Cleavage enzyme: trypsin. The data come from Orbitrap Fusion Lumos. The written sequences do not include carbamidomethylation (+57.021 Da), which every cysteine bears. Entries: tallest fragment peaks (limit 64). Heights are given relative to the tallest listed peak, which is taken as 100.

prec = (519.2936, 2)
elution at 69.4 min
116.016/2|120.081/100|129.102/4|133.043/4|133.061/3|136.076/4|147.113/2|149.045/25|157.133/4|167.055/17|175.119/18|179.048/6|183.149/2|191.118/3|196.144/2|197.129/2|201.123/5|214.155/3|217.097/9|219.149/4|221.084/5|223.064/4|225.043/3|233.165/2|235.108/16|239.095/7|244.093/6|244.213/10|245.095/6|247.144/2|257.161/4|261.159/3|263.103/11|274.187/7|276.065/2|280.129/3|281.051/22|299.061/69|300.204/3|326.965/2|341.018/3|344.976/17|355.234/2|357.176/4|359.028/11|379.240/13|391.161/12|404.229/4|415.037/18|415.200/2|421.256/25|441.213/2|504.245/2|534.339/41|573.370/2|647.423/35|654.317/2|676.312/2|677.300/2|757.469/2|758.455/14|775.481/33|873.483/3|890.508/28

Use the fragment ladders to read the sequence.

Taking the precursor at m/z 519.2936 with its charge of 2+, we get a neutral mass of 1036.573 Da.

We read the y series from the C-terminus, starting from water plus a proton (19.018):
y1 175.119: +156.101 = R
y2 274.187: +99.068 = V
y3 421.256: +147.069 = F
y4 534.339: +113.083 = L/I
y5 647.423: +113.084 = L/I
y6 775.481: +128.058 = Q
y7 890.508: +115.027 = D
MH+ - last y ion: 147.07 = F

b series, N-terminal residue first, counted from a proton (1.007):
b2 263.103: +262.096 = possibly D + F, or M + M
b3 391.161: +128.058 = Q
b4 504.245: +113.084 = L/I

The matching peptide is FDQLLFVR; 1036.571 Da is its calculated mass. Caveat: nothing in these steps tells L from I.

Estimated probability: 99%
Fragment matches: 175.119 [y1], 274.187 [y2], 421.256 [y3], 534.339 [y4], 647.423 [y5], 775.481 [y6], 890.508 [y7], 263.103 [b2], 391.161 [b3], 504.245 [b4], 257.161 [y2-NH3], 404.229 [y3-NH3], 758.455 [y6-NH3], 873.483 [y7-NH3], 245.095 [b2-H2O], 235.108 [a2], 219.149 [internal-FV-CO], 233.165 [internal-LF-CO], 244.093 [internal-DQ], 247.144 [internal-FV], 261.159 [internal-LF], 355.234 [internal-QLL], 357.176 [internal-DQL], 120.081 [imm(F)]